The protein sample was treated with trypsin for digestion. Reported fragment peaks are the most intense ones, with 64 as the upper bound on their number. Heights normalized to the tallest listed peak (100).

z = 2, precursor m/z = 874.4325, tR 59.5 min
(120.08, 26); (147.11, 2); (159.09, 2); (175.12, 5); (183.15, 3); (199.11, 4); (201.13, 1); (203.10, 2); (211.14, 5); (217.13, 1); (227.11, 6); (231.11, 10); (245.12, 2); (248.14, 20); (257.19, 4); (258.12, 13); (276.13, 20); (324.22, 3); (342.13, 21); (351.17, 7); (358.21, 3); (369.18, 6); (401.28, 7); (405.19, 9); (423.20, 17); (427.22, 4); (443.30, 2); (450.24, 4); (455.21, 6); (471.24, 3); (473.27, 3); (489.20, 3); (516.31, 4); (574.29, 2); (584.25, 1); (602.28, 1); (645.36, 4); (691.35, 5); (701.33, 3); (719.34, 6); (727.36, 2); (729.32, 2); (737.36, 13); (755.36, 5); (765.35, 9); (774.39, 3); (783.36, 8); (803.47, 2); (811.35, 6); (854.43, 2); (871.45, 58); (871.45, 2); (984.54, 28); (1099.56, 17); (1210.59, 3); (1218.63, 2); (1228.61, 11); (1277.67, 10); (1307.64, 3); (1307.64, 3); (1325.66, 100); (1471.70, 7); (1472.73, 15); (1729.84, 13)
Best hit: QFFPEDLPEEDILR (0.99)
Elemental formula: C80H118N18O26 | Theoretical neutral mass: 1746.8465 Da | Precursor mass error: +2.3 ppm | Backbone bonds with an ion: 10 of 13 | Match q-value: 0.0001
Ion assignments:
(120.08, 26) imm F; (147.11, 2) unknown; (159.09, 2) unknown; (175.12, 5) y(1); (183.15, 3) unknown; (199.11, 4) unknown; (201.13, 1) unknown; (203.10, 2) unknown; (211.14, 5) int(LP); (217.13, 1) unknown; (227.11, 6) unknown; (231.11, 10) unknown; (245.12, 2) unknown; (248.14, 20) a(2); (257.19, 4) unknown; (258.12, 13) b(2)-H2O; (276.13, 20) b(2); (324.22, 3) unknown; (342.13, 21) int(PED); (351.17, 7) unknown; (358.21, 3) unknown; (369.18, 6) unknown; (401.28, 7) y(3); (405.19, 9) b(3)-H2O; (423.20, 17) b(3); (427.22, 4) y(7)-H2O^2; (443.30, 2) unknown; (450.24, 4) unknown; (455.21, 6) int(PEDL); (471.24, 3) int(EDIL); (473.27, 3) unknown; (489.20, 3) int(FPED); (516.31, 4) y(4); (574.29, 2) unknown; (584.25, 1) int(PEEDI); (602.28, 1) unknown; (645.36, 4) y(5); (691.35, 5) unknown; (701.33, 3) unknown; (719.34, 6) unknown; (727.36, 2) unknown; (729.32, 2) unknown; (737.36, 13) unknown; (755.36, 5) unknown; (765.35, 9) unknown; (774.39, 3) unknown; (783.36, 8) unknown; (803.47, 2) unknown; (811.35, 6) unknown; (854.43, 2) y(7)-NH3; (871.45, 58) y(7); (871.45, 2) unknown; (984.54, 28) y(8); (1099.56, 17) y(9); (1210.59, 3) y(10)-H2O; (1218.63, 2) unknown; (1228.61, 11) y(10); (1277.67, 10) unknown; (1307.64, 3) unknown; (1307.64, 3) y(11)-H2O; (1325.66, 100) y(11); (1471.70, 7) unknown; (1472.73, 15) y(12); (1729.84, 13) unknown